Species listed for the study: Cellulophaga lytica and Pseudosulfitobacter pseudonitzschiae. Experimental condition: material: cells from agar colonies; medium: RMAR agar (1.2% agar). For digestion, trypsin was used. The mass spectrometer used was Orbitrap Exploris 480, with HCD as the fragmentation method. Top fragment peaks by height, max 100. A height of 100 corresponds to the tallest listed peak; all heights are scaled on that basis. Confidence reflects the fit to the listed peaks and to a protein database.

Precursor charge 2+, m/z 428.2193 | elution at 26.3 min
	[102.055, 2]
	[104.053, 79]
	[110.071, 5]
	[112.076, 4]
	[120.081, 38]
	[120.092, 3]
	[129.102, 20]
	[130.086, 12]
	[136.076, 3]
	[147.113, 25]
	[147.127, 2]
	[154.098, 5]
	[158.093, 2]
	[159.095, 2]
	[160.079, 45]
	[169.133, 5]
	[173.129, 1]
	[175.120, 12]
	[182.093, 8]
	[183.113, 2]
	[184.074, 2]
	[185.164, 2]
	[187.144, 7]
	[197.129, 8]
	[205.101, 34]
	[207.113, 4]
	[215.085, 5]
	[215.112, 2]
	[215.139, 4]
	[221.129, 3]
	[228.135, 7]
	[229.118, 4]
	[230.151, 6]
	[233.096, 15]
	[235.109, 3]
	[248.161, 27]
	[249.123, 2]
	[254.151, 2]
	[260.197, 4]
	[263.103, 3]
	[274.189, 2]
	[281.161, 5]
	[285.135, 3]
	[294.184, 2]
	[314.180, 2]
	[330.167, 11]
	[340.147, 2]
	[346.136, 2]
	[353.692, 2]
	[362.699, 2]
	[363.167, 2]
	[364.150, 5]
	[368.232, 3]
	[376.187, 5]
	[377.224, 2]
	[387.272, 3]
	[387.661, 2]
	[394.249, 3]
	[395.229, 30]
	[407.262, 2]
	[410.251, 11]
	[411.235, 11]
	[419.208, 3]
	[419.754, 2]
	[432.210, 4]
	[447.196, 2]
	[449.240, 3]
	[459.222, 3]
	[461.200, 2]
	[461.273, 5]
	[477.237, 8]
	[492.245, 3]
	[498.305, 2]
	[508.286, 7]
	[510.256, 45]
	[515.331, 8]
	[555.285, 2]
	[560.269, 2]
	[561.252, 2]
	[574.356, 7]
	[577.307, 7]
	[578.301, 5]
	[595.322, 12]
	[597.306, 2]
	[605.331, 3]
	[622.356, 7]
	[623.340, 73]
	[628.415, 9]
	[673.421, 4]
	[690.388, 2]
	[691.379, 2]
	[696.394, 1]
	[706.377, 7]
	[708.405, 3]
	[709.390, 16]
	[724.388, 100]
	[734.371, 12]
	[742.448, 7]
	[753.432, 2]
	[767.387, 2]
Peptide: MTIDFTK
Confidence: 99%
Alternatives: none in contention
Modifications: none; Elemental formula: C38H62N8O12S; Theoretical neutral mass: 854.4208 Da; Explained intensity: 65%; Measured neutral mass: 854.424 Da
Assigned peaks: 104.05 = imm(M); 120.08 = imm(F); 129.10 = y1-H2O; 130.09 = y1-NH3; 147.11 = y1; 187.14 = internal-TI-CO; 197.13 = internal-TI-H2O; 205.10 = a2; 215.09 = b2-H2O; 215.14 = internal-TI; 221.13 = internal-FT-CO; 229.12 = internal-ID; 230.15 = y2-H2O; 233.10 = b2; 235.11 = internal-DF-CO; 248.16 = y2; 249.12 = internal-FT; 263.10 = internal-DF; 330.17 = internal-TID; 353.69 = y6-H2O++; 362.70 = y6++; 364.15 = internal-DFT; 376.19 = internal-IDF; 395.23 = y3; 477.24 = internal-TIDF; 492.25 = y4-H2O; 510.26 = y4; 605.33 = y5-H2O; 623.34 = y5; 706.38 = y6-H2O; 724.39 = y6